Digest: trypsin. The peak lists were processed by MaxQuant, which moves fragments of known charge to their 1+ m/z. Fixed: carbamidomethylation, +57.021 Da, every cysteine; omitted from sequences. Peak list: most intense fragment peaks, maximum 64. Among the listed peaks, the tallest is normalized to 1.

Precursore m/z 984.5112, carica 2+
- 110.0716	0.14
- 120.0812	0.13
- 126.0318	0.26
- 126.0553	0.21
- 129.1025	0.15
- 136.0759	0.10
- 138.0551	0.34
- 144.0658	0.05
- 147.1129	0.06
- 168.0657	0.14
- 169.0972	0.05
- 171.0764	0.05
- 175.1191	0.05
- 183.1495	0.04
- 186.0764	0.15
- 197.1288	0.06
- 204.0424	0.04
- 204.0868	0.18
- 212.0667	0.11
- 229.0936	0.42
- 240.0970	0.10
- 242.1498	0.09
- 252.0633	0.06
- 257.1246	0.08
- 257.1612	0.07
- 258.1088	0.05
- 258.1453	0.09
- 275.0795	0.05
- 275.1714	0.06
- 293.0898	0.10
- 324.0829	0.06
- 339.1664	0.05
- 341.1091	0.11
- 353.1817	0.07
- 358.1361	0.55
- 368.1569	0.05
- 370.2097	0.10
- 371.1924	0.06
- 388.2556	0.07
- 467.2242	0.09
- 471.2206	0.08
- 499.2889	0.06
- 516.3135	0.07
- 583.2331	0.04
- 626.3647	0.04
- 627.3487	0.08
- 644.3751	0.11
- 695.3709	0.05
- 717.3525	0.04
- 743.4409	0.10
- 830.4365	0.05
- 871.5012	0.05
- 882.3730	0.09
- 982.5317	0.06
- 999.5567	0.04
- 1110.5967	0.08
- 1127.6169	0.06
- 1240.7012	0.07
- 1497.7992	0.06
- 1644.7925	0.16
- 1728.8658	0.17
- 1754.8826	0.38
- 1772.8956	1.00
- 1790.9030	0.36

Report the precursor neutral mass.
Subtract 1.00728 from the m/z and multiply the result by 2: 1967.008 Da.

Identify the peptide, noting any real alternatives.
NNEIEQLQQQVQQLQK
Probability: 99%

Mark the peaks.
147.1129 = y1+, 275.1714 = y2+, 388.2556 = y3+, 516.3135 = y4+, 644.3751 = y5+, 743.4409 = y6+, 871.5012 = y7+, 999.5567 = y8+, 1127.6169 = y9+, 1240.7012 = y10+, 1497.7992 = y12+, 229.0936 = b2+, 358.1361 = b3+, 471.2206 = b4+, 129.1025 = y1-H2O+, 257.1612 = y2-H2O+, 258.1453 = y2-NH3+, 499.2889 = y4-NH3+, 627.3487 = y5-NH3+, 982.5317 = y8-NH3+, 1110.5967 = y9-NH3+, 212.0667 = b2-NH3+, 341.1091 = b3-NH3+, 583.2331 = b5-NH3+, 353.1817 = internal IEQ-H2O, 370.2097 = internal QLQ, 371.1924 = internal IEQ